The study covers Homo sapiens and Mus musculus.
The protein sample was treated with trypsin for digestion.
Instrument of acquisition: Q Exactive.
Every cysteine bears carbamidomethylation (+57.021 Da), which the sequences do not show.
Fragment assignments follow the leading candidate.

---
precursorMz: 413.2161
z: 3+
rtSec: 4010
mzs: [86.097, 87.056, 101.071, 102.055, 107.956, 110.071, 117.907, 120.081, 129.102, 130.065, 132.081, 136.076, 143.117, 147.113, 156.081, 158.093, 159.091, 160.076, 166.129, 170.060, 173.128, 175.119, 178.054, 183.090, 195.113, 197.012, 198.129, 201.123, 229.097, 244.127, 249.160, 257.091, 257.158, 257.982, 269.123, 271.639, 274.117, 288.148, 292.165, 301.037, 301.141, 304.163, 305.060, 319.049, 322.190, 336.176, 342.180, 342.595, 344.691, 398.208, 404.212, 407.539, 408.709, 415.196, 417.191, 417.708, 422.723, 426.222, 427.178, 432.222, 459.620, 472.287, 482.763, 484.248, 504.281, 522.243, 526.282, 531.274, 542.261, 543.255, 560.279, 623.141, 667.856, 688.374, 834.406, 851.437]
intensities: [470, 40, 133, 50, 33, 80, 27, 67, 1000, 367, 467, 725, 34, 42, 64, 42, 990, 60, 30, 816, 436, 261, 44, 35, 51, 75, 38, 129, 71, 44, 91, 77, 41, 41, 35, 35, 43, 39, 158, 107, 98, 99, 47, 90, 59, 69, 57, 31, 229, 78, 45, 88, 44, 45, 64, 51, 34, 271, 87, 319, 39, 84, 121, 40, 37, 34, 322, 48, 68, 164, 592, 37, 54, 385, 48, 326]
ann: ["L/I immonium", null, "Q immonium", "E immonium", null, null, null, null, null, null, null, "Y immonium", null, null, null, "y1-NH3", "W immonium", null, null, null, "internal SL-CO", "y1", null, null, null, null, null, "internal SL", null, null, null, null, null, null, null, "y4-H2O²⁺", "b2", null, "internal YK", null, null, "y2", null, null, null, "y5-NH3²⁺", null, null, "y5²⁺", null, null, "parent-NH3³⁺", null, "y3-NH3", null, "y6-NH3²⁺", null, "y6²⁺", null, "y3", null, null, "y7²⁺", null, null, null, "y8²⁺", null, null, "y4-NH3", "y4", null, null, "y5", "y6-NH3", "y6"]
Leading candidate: WSLYKQQER, near certain, 99%
Mods: none
Elemental formula: C56H84N16O16
Theoretical neutral mass: 1236.6251 Da
Bonds covered: 8 of 8
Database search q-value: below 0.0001
From protein: Large ribosomal subunit protein mL40 (MRPL40, Q9NQ50)
Residues the ladder does not order: none